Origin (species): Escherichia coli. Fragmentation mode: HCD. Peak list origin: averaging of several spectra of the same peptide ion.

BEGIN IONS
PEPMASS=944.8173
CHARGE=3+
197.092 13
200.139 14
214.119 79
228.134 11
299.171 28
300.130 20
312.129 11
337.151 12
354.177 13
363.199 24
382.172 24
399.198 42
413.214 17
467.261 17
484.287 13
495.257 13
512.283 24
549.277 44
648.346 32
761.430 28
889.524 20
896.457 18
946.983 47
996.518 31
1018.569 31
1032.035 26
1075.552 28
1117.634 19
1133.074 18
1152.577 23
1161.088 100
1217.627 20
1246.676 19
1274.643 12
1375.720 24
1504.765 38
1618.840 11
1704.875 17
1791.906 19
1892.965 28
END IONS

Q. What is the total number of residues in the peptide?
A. 26 amino acid residues.

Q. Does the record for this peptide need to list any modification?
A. Modifications to report: none.

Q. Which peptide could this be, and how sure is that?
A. VNANIGNSAVTSSIEEEVEKLVWSTR
How sure: 0.99

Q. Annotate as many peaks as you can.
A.
197.092 b_2-NH3
200.139 internal-NI-CO
214.119 b_2
228.134 internal-NI
299.171 internal-ANI
300.130 internal-NAN
363.199 y_3
382.172 b_4-NH3
399.198 b_4
413.214 internal-NANI
484.287 a_5
495.257 b_5-NH3
512.283 b_5
549.277 y_4
648.346 y_5
761.430 y_6
889.524 y_7
896.457 y_15^2
946.983 y_16^2
996.518 y_17^2
1018.569 y_8
1032.035 y_18^2
1075.552 y_19^2
1117.634 y_9
1152.577 y_21-NH3^2
1161.088 y_21^2
1217.627 y_22^2
1246.676 y_10
1274.643 y_23^2
1375.720 y_11
1504.765 y_12
1704.875 y_14
1791.906 y_15
1892.965 y_16